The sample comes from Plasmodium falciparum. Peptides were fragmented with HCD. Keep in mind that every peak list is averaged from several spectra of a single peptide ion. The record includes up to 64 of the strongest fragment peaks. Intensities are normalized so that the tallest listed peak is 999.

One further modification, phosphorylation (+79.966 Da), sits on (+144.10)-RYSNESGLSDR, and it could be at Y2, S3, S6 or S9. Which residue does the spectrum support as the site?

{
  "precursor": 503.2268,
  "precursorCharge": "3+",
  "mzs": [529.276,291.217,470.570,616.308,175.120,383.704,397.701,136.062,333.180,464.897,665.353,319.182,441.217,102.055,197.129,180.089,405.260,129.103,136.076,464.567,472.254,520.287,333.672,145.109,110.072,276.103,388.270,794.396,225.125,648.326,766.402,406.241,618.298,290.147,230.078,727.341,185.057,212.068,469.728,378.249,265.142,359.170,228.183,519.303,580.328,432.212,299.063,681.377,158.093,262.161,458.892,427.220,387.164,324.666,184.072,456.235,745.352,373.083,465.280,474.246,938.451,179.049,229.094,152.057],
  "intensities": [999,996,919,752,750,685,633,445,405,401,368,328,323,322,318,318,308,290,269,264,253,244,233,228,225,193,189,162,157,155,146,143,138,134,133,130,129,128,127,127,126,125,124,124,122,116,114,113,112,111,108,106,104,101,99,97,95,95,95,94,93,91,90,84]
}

site: S9 | peptide: (+144.10)-RYSNESGLS(+79.97)DR. Modification at S9 explains b6^2 at 441.217, b7^2 at 469.728 and b7 at 938.451; modification at S6 does not. Agreement with b4^2 at 333.180, b5^2 at 397.701 and b4 at 665.353 is found for S9 but not for S3. ion(s): b4^2 at 333.180, b5^2 at 397.701 and b4 at 665.353 | fits: S9 | does not fit: Y2.

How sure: 99%
Peak labels: 175.120 y1 +R; 290.147 y2 +D; 665.353 b4; 333.180 b4^2; 794.396 b5 +E; 397.701 b5^2; 441.217 b6^2 +S; 938.451 b7 +G; 469.728 b7^2; 158.093 y1-NH3; 359.170 y3-H3PO4; 180.089 y3-H3PO4^2; 472.254 y4-H3PO4; 529.276 y5-H3PO4; 265.142 y5-H3PO4^2; 616.308 y6-H3PO4; 745.352 y7-H3PO4; 648.326 b4-NH3; 324.666 b4-NH3^2; 432.212 b6-H2O^2; 618.298 b10-H3PO4^2; 766.402 a5; 470.570 p-H3PO4^3; 102.055 E immonium; 136.076 Y immonium; 145.109 whole tag